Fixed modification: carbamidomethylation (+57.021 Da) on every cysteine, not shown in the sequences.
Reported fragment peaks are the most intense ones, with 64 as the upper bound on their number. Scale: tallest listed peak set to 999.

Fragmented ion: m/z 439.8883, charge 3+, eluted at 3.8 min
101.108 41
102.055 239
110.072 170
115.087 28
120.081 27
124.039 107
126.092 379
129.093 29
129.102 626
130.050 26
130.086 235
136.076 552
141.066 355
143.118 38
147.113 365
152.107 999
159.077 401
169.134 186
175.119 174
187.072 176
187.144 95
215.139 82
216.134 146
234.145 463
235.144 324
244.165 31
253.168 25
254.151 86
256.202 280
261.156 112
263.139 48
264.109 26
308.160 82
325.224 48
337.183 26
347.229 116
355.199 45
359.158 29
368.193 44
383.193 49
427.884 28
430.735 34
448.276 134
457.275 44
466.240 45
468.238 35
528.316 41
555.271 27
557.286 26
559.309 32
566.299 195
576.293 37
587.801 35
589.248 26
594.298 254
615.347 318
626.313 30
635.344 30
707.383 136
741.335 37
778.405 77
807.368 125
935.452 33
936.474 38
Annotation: {"129.102": "y1-H2O+", "234.145": "y2+", "159.077": "a2+", "147.113": "y1+", "102.055": "Imm-E", "130.086": "y1-NH3+", "566.299": "y9++", "187.072": "b2+", "216.134": "y2-H2O+", "448.276": "y4+", "807.368": "y7+", "347.229": "y3+", "383.193": "b3+", "355.199": "a3+", "101.108": "Imm-K", "741.335": "b6+", "468.238": "y8++", "559.309": "y5-H2O+", "626.313": "b5+", "359.158": "internal KDD"}
Candidate sequences:
  GEK(+68.03)KDDETLSK - 98%
Mods: crotonylation on K3
Chemical formula: C55H92N14O23
Monoisotopic mass: 1316.6460 Da
Matched intensity: 39%
Protein: Phosphoglycerate kinase (pgk, P0A799)
Location: 117-127

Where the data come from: The sample is from Escherichia coli. Sample details: material: whole-cell protein; genotype: wild type; extract: crotonyl-lysine peptide enrichment. Digestion protease: trypsin. The instrument in this experiment was Q Exactive; ions were fragmented by HCD.